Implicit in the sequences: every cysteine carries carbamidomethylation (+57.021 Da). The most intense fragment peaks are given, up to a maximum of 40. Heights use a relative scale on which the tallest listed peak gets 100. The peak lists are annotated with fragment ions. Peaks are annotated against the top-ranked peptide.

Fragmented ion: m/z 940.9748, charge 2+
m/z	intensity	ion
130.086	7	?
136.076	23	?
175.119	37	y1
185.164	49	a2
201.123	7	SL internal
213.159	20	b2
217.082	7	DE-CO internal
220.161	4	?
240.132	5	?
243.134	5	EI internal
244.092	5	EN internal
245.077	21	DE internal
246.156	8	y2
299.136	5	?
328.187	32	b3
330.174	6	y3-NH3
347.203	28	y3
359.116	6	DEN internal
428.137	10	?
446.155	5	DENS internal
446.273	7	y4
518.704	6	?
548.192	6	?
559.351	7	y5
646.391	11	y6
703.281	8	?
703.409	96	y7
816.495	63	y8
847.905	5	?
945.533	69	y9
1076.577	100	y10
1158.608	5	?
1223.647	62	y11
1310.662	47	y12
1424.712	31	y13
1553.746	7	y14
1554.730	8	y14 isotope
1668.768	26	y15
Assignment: LVDENSFMEIGSLVTAR (99%)
PTMs: none
Mass error: +0.0 ppm
Residues the ladder does not order: L1-V2

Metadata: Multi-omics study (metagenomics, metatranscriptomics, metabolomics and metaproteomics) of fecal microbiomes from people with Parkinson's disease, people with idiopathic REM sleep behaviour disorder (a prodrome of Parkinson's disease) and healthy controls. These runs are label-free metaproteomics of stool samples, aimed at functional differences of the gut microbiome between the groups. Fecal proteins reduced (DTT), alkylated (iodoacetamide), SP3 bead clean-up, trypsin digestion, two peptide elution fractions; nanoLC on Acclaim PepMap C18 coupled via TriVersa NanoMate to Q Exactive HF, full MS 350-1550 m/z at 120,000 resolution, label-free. Enzyme: trypsin. Mass spectrometer: Q Exactive HF.